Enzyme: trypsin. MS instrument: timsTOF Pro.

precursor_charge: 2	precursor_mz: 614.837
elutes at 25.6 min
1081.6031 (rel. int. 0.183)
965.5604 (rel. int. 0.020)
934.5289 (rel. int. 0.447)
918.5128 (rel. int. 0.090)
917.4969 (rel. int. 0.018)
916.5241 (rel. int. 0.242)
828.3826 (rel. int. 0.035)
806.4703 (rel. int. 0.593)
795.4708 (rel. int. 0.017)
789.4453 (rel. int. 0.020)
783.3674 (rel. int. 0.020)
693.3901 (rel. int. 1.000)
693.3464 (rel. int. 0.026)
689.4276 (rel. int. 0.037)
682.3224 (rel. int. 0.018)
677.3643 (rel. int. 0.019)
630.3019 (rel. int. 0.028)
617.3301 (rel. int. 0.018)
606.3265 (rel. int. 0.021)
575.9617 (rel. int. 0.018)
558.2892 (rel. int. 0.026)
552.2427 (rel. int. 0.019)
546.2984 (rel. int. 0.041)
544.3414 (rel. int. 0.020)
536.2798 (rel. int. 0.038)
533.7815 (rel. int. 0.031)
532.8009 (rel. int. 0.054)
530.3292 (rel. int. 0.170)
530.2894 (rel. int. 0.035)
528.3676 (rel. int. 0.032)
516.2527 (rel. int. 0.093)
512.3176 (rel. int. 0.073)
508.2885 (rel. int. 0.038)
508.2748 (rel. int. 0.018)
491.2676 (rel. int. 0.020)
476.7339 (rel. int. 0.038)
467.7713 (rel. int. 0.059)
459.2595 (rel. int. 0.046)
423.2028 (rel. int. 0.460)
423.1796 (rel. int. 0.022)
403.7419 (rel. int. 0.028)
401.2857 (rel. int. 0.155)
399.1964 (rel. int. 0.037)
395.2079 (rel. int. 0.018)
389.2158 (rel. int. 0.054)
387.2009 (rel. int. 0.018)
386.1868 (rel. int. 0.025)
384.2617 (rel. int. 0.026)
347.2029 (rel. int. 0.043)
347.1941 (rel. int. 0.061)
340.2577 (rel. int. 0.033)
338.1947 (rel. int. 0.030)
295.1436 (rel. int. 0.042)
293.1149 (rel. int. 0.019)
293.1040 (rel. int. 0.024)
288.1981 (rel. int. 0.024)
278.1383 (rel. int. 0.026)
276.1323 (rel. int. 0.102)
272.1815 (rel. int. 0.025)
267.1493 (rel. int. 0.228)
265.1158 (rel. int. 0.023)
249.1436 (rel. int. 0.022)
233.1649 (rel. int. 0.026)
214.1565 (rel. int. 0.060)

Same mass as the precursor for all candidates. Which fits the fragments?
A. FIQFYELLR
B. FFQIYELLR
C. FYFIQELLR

FFQIYELLR, option B. Matching the b and y ions to the spectrum gives 9 for A, 14 for B and 5 for C.

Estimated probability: 99%
Ion assignments:
265.1158	internal YE-CO
267.1493	a2
276.1323	internal FQ
288.1981	y2
293.1149	internal YE
295.1436	b2
338.1947	y5-H2O 2+
347.2029	y5 2+
384.2617	y3-NH3
389.2158	internal FQI
395.2079	a3
401.2857	y3
403.7419	y6 2+
423.2028	b3
459.2595	y7-NH3 2+
467.7713	y7 2+
508.2885	a4
512.3176	y4-H2O
530.3292	y4
536.2798	b4
606.3265	precursor-NH3 2+
682.3224	b5-NH3
693.3901	y5
789.4453	y6-NH3
806.4703	y6
828.3826	b6
916.5241	y7-H2O
917.4969	y7-NH3
934.5289	y7
1081.6031	y8